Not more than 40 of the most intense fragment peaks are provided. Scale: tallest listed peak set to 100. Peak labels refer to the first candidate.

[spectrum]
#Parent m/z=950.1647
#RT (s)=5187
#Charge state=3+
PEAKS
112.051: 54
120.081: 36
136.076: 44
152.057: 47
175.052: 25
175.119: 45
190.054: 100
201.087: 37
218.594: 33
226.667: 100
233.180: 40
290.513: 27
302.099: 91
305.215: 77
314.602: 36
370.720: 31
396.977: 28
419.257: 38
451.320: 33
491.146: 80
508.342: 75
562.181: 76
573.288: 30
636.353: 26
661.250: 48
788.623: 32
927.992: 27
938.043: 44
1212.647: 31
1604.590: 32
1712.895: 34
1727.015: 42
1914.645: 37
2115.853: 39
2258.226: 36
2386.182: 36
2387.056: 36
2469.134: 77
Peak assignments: 451.32 y1; 508.34 y2; 938.04 y11++; 190.05 b1; 491.15 b4; 562.18 b5; 661.25 b6; 302.10 internal-EGD; 120.08 imm F; 305.22 tag ion
Likeliest peptide: [Acetyl]-M[Oxidation]EGDAVEAIVEESETFIK[TMTpro]GK[TMTpro]
Est. probability: 0.90
Alternative assignments: none
Mods: acetylation on the N-terminus, oxidation on M1, a TMTpro tag on K18 and a TMTpro tag on K20; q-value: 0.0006; Organism: Homo sapiens; Observed mass: 2847.472 Da

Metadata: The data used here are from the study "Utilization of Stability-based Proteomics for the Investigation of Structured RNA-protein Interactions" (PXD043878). Species: Homo sapiens. Peptides were produced with trypsin as the protease. Tandem mass spectra were obtained on Orbitrap Exploris 480 by means of HCD fragmentation.